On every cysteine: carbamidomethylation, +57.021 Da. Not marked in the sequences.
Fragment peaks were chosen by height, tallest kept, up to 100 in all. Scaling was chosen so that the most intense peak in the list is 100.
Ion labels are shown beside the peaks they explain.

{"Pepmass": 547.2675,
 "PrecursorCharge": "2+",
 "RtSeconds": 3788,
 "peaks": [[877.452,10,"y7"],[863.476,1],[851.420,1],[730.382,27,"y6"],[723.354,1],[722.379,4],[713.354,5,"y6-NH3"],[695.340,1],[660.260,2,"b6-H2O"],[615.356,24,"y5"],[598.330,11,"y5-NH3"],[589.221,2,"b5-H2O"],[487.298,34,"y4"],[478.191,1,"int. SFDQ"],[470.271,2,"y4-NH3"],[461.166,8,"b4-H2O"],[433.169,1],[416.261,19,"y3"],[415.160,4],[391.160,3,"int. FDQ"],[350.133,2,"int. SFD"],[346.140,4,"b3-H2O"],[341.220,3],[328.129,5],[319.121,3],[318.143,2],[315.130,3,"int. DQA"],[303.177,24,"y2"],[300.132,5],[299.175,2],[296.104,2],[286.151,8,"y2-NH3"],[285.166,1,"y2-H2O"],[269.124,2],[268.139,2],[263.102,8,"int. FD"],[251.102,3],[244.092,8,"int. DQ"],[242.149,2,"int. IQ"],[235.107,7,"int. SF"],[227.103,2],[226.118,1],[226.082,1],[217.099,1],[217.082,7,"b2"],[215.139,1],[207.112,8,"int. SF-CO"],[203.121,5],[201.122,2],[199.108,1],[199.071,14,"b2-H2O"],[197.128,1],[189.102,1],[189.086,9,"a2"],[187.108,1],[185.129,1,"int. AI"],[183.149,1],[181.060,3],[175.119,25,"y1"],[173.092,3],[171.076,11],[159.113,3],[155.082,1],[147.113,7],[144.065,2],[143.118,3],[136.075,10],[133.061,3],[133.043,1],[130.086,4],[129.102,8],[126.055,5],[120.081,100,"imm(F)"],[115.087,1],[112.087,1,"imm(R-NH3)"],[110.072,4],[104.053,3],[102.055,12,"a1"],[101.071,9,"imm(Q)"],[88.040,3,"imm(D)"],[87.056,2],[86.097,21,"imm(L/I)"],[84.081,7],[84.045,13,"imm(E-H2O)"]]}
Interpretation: ESFDQAIQR
Match confidence: firm
Modifications: none
Mass error: +0.4 ppm
Matched intensity: 76%
Order not shown by the fragments: E1-S2

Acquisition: Taxon: Glycine max. Conditions of this sample: material: leaf; setting: growth chamber, vermiculite; time: 28 days after planting. The proteins underwent trypsin digestion. Mass spectrometer used: Q Exactive HF.